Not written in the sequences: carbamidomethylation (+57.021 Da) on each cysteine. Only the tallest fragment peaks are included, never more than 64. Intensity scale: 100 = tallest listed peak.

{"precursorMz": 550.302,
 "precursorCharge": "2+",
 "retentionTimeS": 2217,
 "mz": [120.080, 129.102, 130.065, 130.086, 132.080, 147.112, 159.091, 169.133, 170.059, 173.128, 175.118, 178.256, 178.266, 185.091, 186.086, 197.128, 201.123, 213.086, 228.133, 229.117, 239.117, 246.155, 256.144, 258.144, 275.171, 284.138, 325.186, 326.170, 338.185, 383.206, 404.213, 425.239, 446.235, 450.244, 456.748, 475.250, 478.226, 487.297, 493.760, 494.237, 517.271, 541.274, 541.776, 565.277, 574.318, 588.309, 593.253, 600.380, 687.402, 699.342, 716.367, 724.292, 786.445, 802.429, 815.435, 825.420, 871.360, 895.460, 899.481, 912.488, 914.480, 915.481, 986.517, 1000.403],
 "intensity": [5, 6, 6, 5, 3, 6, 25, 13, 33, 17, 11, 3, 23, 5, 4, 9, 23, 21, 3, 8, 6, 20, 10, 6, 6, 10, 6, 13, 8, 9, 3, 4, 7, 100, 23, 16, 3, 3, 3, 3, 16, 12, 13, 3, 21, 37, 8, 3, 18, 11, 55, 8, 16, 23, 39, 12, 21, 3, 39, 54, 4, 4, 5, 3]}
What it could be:
1. LSPDIVAEQK	0.99
Chemical formula: C48H82N12O17; Monoisotopic mass: 1098.5921 Da; Share of listed intensity explained: 34%; Cleavages seen: 9 of 9; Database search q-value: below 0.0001; From protein: NAD(P)H dehydrogenase [quinone] 1 (NQO1, A0A2I3M1D6); Location: 81-90; Measured neutral mass: 1098.589 Da; Residues the ladder does not order: none
Peak assignments:
- y1-H2O, 129.10
- y1-NH3, 130.09
- y1, 147.11
- a2, 173.13
- b2, 201.12
- y2-NH3, 258.14
- y2, 275.17
- int PDI, 326.17
- y3, 404.21
- int PDIV, 425.24
- y8^2+, 450.24
- y4, 475.25
- y9^2+, 493.76
- y5, 574.32
- y6, 687.40
- y7, 802.43
- y8, 899.48
- y9, 986.52

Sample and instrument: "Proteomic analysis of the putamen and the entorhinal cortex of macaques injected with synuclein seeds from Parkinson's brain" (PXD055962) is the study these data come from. Conditions of this sample: organism: Papio (baboon). Protein cleavage by trypsin. Acquired on Orbitrap Fusion Lumos with HCD.